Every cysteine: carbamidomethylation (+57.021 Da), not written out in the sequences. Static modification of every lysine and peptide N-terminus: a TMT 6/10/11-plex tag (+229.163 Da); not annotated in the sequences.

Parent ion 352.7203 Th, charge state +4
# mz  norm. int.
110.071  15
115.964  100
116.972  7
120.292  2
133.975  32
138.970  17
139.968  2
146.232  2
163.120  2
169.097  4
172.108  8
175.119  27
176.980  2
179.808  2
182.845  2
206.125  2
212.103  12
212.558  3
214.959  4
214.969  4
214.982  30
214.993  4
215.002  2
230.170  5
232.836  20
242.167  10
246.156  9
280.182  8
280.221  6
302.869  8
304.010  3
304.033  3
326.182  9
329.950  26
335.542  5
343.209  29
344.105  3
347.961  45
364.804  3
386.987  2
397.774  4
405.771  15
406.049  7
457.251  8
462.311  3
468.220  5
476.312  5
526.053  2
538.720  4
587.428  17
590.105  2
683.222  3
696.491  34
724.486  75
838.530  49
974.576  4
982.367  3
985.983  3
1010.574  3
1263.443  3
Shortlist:
* KHNLNPAR [firm]
Modified residues: only the fixed ones
Calculated mass: 1406.8512 Da
Mass error: +0.6 ppm
Cleavages seen: 7 of 7
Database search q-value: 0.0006
Observed mass: 1406.852 Da
Stretches of unproven order: none
Interpreted peaks: immonium H at 110.071 | internal-PA at 169.097 | y3^2+ at 172.108 | y1 at 175.119 | internal-NP at 212.103 | tag ion at 230.170 | b2^3+ at 242.167 | y2 at 246.156 | b3^3+ at 280.182 | y3-17 at 326.182 | y3 at 343.209 | y4 at 457.251 | b4^2+ at 476.312 | b1 at 587.428 | a2 at 696.491 | b2 at 724.486 | b3 at 838.530

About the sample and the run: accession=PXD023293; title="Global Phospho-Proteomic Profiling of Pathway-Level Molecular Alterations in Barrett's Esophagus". Derived from Homo sapiens. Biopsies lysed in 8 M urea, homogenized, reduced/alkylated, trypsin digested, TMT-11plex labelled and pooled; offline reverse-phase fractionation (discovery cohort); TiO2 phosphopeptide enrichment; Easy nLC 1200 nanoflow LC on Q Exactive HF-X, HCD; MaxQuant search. Experimental condition: material: esophageal biopsy; multiplexed: Barrett's esophagus, paired adjacent normal and non-Barrett's control biopsies. The digesting enzyme was trypsin. Measured on Q Exactive HF-X. Charge deconvolution was applied to those fragments whose charge was readable.